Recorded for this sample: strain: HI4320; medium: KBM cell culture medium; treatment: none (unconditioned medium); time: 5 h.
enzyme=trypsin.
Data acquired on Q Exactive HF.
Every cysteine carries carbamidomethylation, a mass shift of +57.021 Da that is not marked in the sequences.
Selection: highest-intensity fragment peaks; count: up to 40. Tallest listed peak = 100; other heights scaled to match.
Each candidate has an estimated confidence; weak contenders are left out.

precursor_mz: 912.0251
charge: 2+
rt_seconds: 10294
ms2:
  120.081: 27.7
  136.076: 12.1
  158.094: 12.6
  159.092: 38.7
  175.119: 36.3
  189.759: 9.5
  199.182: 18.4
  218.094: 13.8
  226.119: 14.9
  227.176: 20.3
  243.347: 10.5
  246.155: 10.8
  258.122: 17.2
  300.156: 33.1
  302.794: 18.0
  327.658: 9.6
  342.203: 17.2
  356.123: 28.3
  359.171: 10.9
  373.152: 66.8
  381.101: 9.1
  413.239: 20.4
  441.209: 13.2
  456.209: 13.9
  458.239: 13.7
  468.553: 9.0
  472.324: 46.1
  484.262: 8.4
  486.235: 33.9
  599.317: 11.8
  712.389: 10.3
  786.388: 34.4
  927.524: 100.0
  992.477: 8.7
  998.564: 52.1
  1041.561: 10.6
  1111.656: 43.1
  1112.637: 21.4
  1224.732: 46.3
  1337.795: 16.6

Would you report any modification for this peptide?
No modification to report.

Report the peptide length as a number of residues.
A total of 17 residues.

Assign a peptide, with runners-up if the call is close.
WADLILLAPATADLIAR
Chance of being right: 0.99

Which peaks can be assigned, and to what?
ion	m/z
y9	927.52
b3	373.15
y10	998.56
y12	1224.73
y4	472.32
y11	1111.66
immonium W	159.09
y1	175.12
b4	486.24
int. ADL	300.16
int. ADLI	413.24
int. LI	227.18
int. LI-CO	199.18
int. DLI	342.20
b2	258.12
y13	1337.80
int. PATAD	456.21
a4	458.24
y1-NH3	158.09
b5	599.32
y2	246.16

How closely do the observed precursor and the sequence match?
The error is +0.2 ppm, given a calculated m/z of 912.0249.

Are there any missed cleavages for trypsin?
No missed sites.